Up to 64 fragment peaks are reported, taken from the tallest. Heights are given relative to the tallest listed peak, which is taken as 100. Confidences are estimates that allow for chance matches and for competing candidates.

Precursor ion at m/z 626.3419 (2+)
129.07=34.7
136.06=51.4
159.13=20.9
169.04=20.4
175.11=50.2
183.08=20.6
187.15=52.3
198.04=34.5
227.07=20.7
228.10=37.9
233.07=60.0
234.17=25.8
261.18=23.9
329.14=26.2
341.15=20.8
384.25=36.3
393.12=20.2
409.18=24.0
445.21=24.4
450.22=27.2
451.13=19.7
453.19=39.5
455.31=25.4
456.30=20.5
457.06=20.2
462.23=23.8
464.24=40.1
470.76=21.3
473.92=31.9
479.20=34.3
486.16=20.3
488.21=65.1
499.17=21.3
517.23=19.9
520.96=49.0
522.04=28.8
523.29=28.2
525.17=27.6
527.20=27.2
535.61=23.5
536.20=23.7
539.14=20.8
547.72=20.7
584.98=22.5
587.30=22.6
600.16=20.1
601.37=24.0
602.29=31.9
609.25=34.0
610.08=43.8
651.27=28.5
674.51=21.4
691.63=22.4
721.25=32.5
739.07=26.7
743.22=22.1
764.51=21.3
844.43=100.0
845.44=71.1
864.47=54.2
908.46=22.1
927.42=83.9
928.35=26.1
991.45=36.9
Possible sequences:
1) FLM[Oxidation]GGEISLLR (99%)
Modifications: oxidation on M3
Calculated monoisotopic mass: 1250.6693 Da
Matched intensity: 19%
Bonds covered: 5 of 10
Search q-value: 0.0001
Residues whose order the peaks leave open: F1-L2, G4-E6, S8-L10
Ion assignments:
ion	m/z
y1	175.11
y4	488.21
y5	601.37
y8	844.43
y9	991.45
b2	261.18
b6	651.27
a2	233.07

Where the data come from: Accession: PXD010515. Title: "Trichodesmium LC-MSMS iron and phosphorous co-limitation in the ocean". The specimen is from Trichodesmium erythraeum IMS101. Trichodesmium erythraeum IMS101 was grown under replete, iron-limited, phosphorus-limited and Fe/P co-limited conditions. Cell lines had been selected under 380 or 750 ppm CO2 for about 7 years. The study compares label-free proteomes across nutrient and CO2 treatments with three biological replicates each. Conditions of this sample: strain: IMS101. Digestion protease: trypsin. Spectrometer: Orbitrap Fusion. Fragment tolerance: 0.5 m/z.